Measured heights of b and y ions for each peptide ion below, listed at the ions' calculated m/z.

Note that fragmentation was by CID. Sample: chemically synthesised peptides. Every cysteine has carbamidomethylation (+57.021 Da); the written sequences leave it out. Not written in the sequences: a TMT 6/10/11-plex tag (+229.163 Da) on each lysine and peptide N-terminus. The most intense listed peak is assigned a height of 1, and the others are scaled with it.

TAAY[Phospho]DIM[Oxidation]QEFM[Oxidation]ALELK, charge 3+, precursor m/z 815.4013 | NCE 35
<peaks>
[366.2469, 0.049] = y4^2
[376.2757, 1.000] = y1
[402.2550, 0.016] = b2
[473.2921, 0.098] = b3
[475.2831, 0.033] = y6^2
[489.3598, 0.886] = y2
[548.8173, 0.049] = y7^2
[613.3386, 0.049] = y8^2
[618.4024, 0.820] = y3
[677.3679, 0.148] = y9^2
[716.3218, 0.131] = b4
[731.4865, 0.344] = y4
[750.8856, 0.115] = y10^2
[802.5236, 0.246] = y5
[807.4277, 0.082] = y11^2
[831.3487, 0.066] = b5
[864.9411, 0.033] = y12^2
[944.4328, 0.295] = b6
[949.5590, 0.131] = y6
[1021.9745, 0.016] = y14^2
[1057.4930, 0.016] = y15^2
[1091.4681, 0.262] = b7
[1096.6274, 0.098] = y7
[1219.5267, 0.115] = b8
[1225.6699, 0.049] = y8
[1348.5693, 0.148] = b9
[1495.6378, 0.082] = b10
[1642.6732, 0.033] = b11
[1713.7103, 0.033] = b12
</peaks>

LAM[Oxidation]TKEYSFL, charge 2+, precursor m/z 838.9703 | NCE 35
<peaks>
[279.1703, 0.010] = y2
[343.2543, 0.290] = b1
[414.2914, 0.250] = b2
[510.3198, 0.100] = b5^2
[529.2657, 0.090] = y4
[561.3268, 0.130] = b3
[574.8411, 0.290] = b6^2
[656.3728, 0.630] = b7^2
[658.3083, 0.020] = y5
[662.3745, 0.040] = b4
[667.8468, 1.000] = y9^2
[699.8888, 0.570] = b8^2
[773.4230, 0.640] = b9^2
[1015.5662, 0.210] = y6
[1019.6324, 0.030] = b5
[1116.6139, 0.210] = y7
[1148.6749, 0.020] = b6
[1263.6493, 0.090] = y8
[1311.7383, 0.010] = b7
[1334.6864, 0.210] = y9
[1398.7703, 0.010] = b8
</peaks>

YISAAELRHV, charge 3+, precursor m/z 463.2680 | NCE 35
<peaks>
[262.6688, 0.250] = y4^2
[362.7086, 0.500] = y6^2
[398.2272, 0.250] = y7^2
[411.2463, 0.375] = y3
[441.7432, 0.500] = y8^2
[506.3176, 0.250] = b2
[524.3303, 0.625] = y4
[567.3295, 0.750] = b8^2
[593.3496, 0.250] = b3
[635.8589, 1.000] = b9^2
[653.3729, 0.500] = y5
[664.3867, 0.750] = b4
[724.4100, 0.250] = y6
[735.4238, 0.250] = b5
[864.4664, 0.250] = b6
</peaks>

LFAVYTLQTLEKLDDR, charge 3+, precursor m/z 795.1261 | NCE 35
<peaks>
[290.1459, 0.190] = y2
[343.2543, 0.060] = b1
[405.1729, 0.020] = y3
[438.2610, 0.040] = y5^2
[490.3227, 0.070] = b2
[518.2569, 0.020] = y4
[561.3598, 0.110] = b3
[609.8482, 0.020] = y8^2
[660.4282, 0.310] = b4
[673.8775, 0.020] = y9^2
[730.4196, 0.050] = y10^2
[780.9434, 0.150] = y11^2
[823.4915, 0.070] = b5
[862.4750, 0.070] = y12^2
[875.5148, 0.030] = y5
[912.0092, 0.030] = y13^2
[924.5392, 0.070] = b6
[933.5607, 0.050] = b12^2
[947.5278, 0.100] = y14^2
[990.1027, 0.060] = b13^2
[1004.5574, 0.050] = y6
[1021.0620, 0.260] = y15^2
[1037.6233, 0.030] = b7
[1047.6162, 1.000] = b14^2
[1105.1296, 0.450] = b15^2
[1117.6415, 0.030] = y7
[1165.6819, 0.020] = b8
[1218.6891, 0.040] = y8
[1266.7295, 0.010] = b9
[1346.7477, 0.040] = y9
[1508.8562, 0.020] = b11
</peaks>

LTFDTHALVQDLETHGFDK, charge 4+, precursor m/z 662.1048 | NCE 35
<peaks>
[343.2543, 0.020] = b1
[376.2757, 0.090] = y1
[416.7294, 0.070] = y5^2
[467.2532, 0.070] = y6^2
[472.7556, 0.150] = b6^2
[473.5753, 0.080] = y10^3
[491.3027, 0.060] = y2
[508.2741, 0.330] = b7^2
[531.7745, 0.030] = y7^2
[564.8162, 0.140] = b8^2
[567.9718, 0.030] = y13^3
[588.3165, 0.200] = y8^2
[591.3704, 0.010] = b3
[613.6581, 0.070] = y14^3
[614.3504, 0.130] = b9^2
[638.3711, 0.080] = y3
[645.8300, 0.080] = y9^2
[647.3407, 1.000] = y15^3
[651.0089, 0.090] = b15^3
[670.0161, 0.040] = b16^3
[678.3797, 0.030] = b10^2
[685.6830, 0.020] = y16^3
[695.3926, 0.200] = y4
[706.3973, 0.470] = b4
[709.8593, 0.110] = y10^2
[719.0389, 0.040] = b17^3
[735.8931, 0.110] = b11^2
[757.3812, 0.030] = b18^3
[759.3935, 0.200] = y11^2
[768.3884, 0.010] = y18^3
[792.4352, 0.040] = b12^2
[807.4450, 0.140] = b5
[815.9355, 0.180] = y12^2
[832.4515, 0.040] = y5
[851.4541, 0.210] = y13^2
[856.9565, 0.080] = b13^2
[907.4803, 0.040] = b14^2
[919.9836, 0.010] = y14^2
[933.4991, 0.020] = y6
[944.5039, 0.010] = b6
[1062.5417, 0.010] = y7
</peaks>

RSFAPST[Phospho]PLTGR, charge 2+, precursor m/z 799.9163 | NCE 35
<peaks>
[232.1404, 0.010] = y2
[333.1881, 0.030] = y3
[386.2713, 0.090] = b1
[438.2505, 0.050] = b6^2
[446.2722, 0.020] = y4
[473.3033, 0.170] = b2
[490.2341, 0.010] = y9^2
[528.7575, 0.020] = b7^2
[543.3250, 1.000] = y5
[563.7682, 0.020] = y10^2
[577.2839, 0.020] = b8^2
[607.2843, 0.010] = y11^2
[620.3718, 0.070] = b3
[633.8259, 0.020] = b9^2
[684.3497, 0.080] = b10^2
[691.4089, 0.270] = b4
[712.8605, 0.100] = b11^2
[724.3389, 0.050] = y6
[788.4617, 0.020] = b5
[811.3710, 0.040] = y7
[875.4937, 0.030] = b6
[908.4237, 0.110] = y8
[979.4608, 0.040] = y9
[1056.5077, 0.070] = b7
[1126.5293, 0.050] = y10
[1213.5613, 0.040] = y11
[1266.6445, 0.030] = b9
[1424.7136, 0.040] = b11
</peaks>

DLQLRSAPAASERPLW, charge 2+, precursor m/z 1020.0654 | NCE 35
<peaks>
[345.1971, 0.020] = b1
[458.2812, 0.010] = b2
[571.3351, 0.050] = y4
[586.3398, 0.030] = b3
[626.8642, 0.010] = b10^2
[670.8571, 0.010] = y12^2
[699.4238, 0.020] = b4
[700.3777, 0.010] = y5
[734.9015, 0.030] = b12^2
[787.4097, 0.010] = y6
[791.4285, 0.090] = y14^2
[812.9520, 0.080] = b13^2
[847.9705, 1.000] = y15^2
[855.5250, 0.030] = b5
[858.4468, 0.010] = y7
[861.4785, 0.010] = b14^2
[918.0204, 0.090] = b15^2
[942.5570, 0.030] = b6
[1026.5367, 0.050] = y9
[1097.5739, 0.040] = y10
[1184.6058, 0.070] = y11
[1252.7211, 0.020] = b10
[1468.7958, 0.050] = b12
</peaks>

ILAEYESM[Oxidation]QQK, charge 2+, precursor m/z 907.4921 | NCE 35
<peaks>
[343.2543, 0.364] = b1
[376.2757, 0.364] = y1
[456.3383, 0.455] = b2
[504.3343, 0.182] = y2
[527.3754, 0.364] = b3
[632.3929, 0.182] = y3
[656.4180, 0.636] = b4
[779.4283, 0.182] = y4
[819.4814, 0.273] = b5
[866.4603, 1.000] = y5
[948.5240, 0.636] = b6
[995.5029, 0.182] = y6
[1035.5560, 0.182] = b7
[1158.5663, 0.455] = y7
[1182.5914, 0.091] = b8
[1287.6089, 0.273] = y8
[1310.6500, 0.091] = b9
[1358.6460, 0.455] = y9
[1438.7085, 0.182] = b10
[1471.7300, 0.455] = y10
</peaks>

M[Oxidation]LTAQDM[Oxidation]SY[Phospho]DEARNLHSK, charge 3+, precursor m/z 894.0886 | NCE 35
<peaks>
[357.2290, 0.010] = y4^2
[376.2757, 0.220] = y1
[377.2056, 0.160] = b1
[414.2505, 0.040] = y5^2
[463.3078, 0.320] = y2
[490.2897, 0.060] = b2
[492.3010, 0.080] = y6^2
[527.8196, 0.650] = y7^2
[591.3373, 0.120] = b3
[592.3409, 1.000] = y8^2
[600.3667, 0.270] = y3
[649.8544, 0.110] = y9^2
[662.3745, 0.090] = b4
[713.4507, 0.140] = y4
[771.3692, 0.090] = y10^2
[790.4330, 0.220] = b5
[814.8852, 0.280] = y11^2
[827.4937, 0.390] = y5
[905.4600, 0.520] = b6
[927.3860, 0.110] = b13^2
[945.9164, 0.140] = y13^2
[983.5948, 0.040] = y6
[984.4075, 0.100] = b14^2
[1009.9457, 0.120] = y14^2
[1040.9496, 0.180] = b15^2
[1045.4642, 0.280] = y15^2
[1052.4954, 0.050] = b7
[1054.6318, 0.070] = y7
[1095.9880, 0.180] = y16^2
[1109.4790, 0.250] = b16^2
[1139.5275, 0.040] = b8
[1152.5300, 0.160] = y17^2
[1183.6744, 0.110] = y8
[1298.7014, 0.030] = y9
[1382.5571, 0.050] = b9
[1497.5840, 0.120] = b10
[1541.7311, 0.040] = y10
[1626.6266, 0.040] = b11
[1628.7631, 0.020] = y11
[1697.6637, 0.010] = b12
</peaks>

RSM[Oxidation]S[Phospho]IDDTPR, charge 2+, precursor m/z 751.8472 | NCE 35
<peaks>
[272.1717, 0.240] = y2
[358.6823, 0.020] = y6^2
[373.2194, 1.000] = y3
[386.2713, 0.120] = b1
[442.1815, 0.050] = y7^2
[473.3033, 0.180] = b2
[488.2463, 0.560] = y4
[508.2277, 0.030] = b6^2
[559.2152, 0.030] = y9^2
[565.7411, 0.030] = b7^2
[603.2733, 0.080] = y5
[616.2650, 0.030] = b8^2
[620.3387, 0.080] = b3
[664.7914, 0.100] = b9^2
[716.3574, 0.200] = y6
[787.3371, 0.010] = b4
[883.3557, 0.030] = y7
[900.4211, 0.010] = b5
[1015.4481, 0.420] = b6
[1030.3911, 0.010] = y8
[1117.4231, 0.060] = y9
[1130.4751, 0.690] = b7
[1231.5227, 0.040] = b8
[1328.5754, 0.020] = b9
</peaks>

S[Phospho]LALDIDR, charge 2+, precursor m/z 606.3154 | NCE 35
<peaks>
[175.1190, 0.140] = y1
[290.1459, 0.050] = y2
[316.1741, 0.020] = y5^2
[397.1686, 0.180] = b1
[403.2299, 1.000] = y3
[408.2347, 0.010] = y7^2
[510.2526, 0.080] = b2
[518.2569, 0.220] = y4
[581.2897, 0.280] = b3
[631.3409, 0.180] = y5
[694.3738, 0.200] = b4
[702.3781, 0.210] = y6
[809.4008, 0.690] = b5
[815.4622, 0.360] = y7
[922.4848, 0.120] = b6
[1037.5117, 0.370] = b7
</peaks>

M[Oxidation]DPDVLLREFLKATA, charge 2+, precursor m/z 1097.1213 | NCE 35
<peaks>
[492.2325, 0.036] = b2
[704.3123, 0.018] = b4
[745.4688, 0.107] = y11^2
[851.5087, 1.000] = y13^2
[909.0222, 0.018] = y14^2
[966.5551, 0.054] = b12^2
[1002.0736, 0.018] = b13^2
[1008.5927, 0.018] = y7
[1029.5488, 0.018] = b7
[1052.5974, 0.036] = b14^2
[1489.9304, 0.071] = y11
[1702.0101, 0.107] = y13
</peaks>

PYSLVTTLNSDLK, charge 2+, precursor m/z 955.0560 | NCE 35
<peaks>
[376.2757, 0.350] = y1
[489.3598, 1.000] = y2
[490.2863, 0.670] = b2
[560.8242, 0.030] = y8^2
[577.3184, 0.370] = b3
[604.3867, 0.080] = y3
[690.4024, 0.570] = b4
[691.4188, 0.620] = y4
[710.4164, 0.060] = y11^2
[789.4708, 0.680] = b5
[791.9481, 0.230] = y12^2
[805.4617, 0.300] = y5
[890.5185, 0.280] = b6
[918.5458, 0.390] = y6
[991.5662, 0.100] = b7
[1019.5934, 0.260] = y7
[1104.6503, 0.100] = b8
[1120.6411, 0.490] = y8
[1218.6931, 0.090] = b9
[1219.7096, 0.380] = y9
[1305.7252, 0.030] = b10
[1332.7936, 0.070] = y10
[1419.8257, 0.100] = y11
[1420.7521, 0.460] = b11
[1533.8362, 0.050] = b12
[1582.8889, 0.080] = y12
</peaks>

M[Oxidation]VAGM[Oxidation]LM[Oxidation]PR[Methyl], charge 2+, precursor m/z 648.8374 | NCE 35
<peaks>
[189.1346, 0.060] = y1
[273.6570, 0.020] = y4^2
[286.1874, 0.240] = y2
[377.2056, 0.560] = b1
[411.2040, 0.010] = y7^2
[433.2228, 0.190] = y3
[476.2740, 0.430] = b2
[546.3068, 0.120] = y4
[547.3112, 0.410] = b3
[604.3326, 0.540] = b4
[693.3422, 0.060] = y5
[750.3637, 0.530] = y6
[751.3680, 0.390] = b5
[821.4008, 0.650] = y7
[864.4521, 0.200] = b6
[920.4692, 0.540] = y8
[1011.4875, 1.000] = b7
[1108.5403, 0.130] = b8
</peaks>